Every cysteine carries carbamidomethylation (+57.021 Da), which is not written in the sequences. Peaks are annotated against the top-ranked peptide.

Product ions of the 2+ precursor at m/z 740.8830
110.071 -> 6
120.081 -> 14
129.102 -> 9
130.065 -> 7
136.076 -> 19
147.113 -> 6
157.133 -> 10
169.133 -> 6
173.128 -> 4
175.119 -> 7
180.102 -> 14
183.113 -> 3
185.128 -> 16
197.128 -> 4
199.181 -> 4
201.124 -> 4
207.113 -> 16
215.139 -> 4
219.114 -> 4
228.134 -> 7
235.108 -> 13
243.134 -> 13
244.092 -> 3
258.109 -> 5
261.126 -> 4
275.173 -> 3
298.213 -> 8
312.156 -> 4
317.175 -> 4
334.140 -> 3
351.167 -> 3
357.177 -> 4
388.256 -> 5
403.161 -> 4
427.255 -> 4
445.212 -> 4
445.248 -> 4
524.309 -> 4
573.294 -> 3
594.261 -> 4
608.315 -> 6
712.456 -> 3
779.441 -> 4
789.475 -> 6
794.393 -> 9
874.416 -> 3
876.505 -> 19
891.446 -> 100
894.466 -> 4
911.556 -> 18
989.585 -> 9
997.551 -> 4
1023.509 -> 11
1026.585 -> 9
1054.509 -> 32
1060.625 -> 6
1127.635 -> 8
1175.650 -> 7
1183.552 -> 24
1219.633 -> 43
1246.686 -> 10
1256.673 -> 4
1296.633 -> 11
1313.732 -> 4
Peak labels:
  136.076 imm. Y
  157.133 a2
  175.119 y1
  185.128 b2
  215.139 LE-28 internal
  243.134 LE internal
  298.213 b3
  427.255 b4
  445.248 y4
  608.315 y5
  794.393 y6
  874.416 y7-17
  891.446 y7
  1054.509 y8
  1183.552 y9
  1296.633 y10
First choice: ALLEYPWYGNVR
Assignment confidence: 0.99
PTMs: none
Backbone bonds with an ion: 8 of 11
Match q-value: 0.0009
Measured neutral mass: 1479.751 Da
Order taken from the database: A1-L2, G9-V11

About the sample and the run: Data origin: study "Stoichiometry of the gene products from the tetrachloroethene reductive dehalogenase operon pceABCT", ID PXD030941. Proteins were digested with trypsin. Instrument: Orbitrap Exploris 480.